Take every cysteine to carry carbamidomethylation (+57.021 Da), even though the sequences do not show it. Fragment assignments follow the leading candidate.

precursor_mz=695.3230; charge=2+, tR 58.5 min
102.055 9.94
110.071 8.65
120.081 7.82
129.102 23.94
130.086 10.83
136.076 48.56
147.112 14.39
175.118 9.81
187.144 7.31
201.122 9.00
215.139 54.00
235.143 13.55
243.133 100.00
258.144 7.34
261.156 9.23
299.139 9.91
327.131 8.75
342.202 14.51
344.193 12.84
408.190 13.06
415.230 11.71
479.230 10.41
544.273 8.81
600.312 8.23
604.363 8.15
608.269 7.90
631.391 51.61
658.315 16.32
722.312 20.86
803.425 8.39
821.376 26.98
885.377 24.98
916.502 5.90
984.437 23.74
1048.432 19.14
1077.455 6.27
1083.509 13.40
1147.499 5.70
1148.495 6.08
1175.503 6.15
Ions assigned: 147.112 y1; 261.156 y3; 408.190 y4; 479.230 y5; 608.269 y6; 722.312 y7; 885.377 y8; 1048.432 y9; 1147.499 y10; 243.133 b2; 342.202 b3; 129.102 y1-H2O; 130.086 y1-NH3; 344.193 y4-CH4SO; 415.230 y5-CH4SO; 544.273 y6-CH4SO; 658.315 y7-CH4SO; 821.376 y8-CH4SO; 984.437 y9-CH4SO; 1083.509 y10-CH4SO; 215.139 a2; 299.139 int. YY-CO; 327.131 int. YY; 102.055 Imm-E; 136.076 Imm-Y; 1148.495 y10 isotope
Possible sequences:
1. IEVYYNEAM[+15.9949]GGK: high
Modified residues: oxidation on M9; Elemental formula: C61H92N14O21S; Error: +2.3 ppm; Intensity explained: 77%; Cleavages seen: 9 of 11; Protein: Tubulin beta chain (MEDL_33024, A0A8S3SMX0); Protein positions: 47-58; Species: Mytilus edulis; Neutral mass: 1388.631 Da; Order taken from the database: I1-E2

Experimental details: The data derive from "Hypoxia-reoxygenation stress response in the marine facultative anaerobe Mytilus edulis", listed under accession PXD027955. The sample was taken from Mytilus edulis. Sample details: material: digestive gland mitochondria; extract: phosphoprotein enrichment; treatment: hypoxia-reoxygenation (10 min anoxia, 15 min reoxygenation). The protein sample was treated with trypsin for digestion. Recorded on Q Exactive.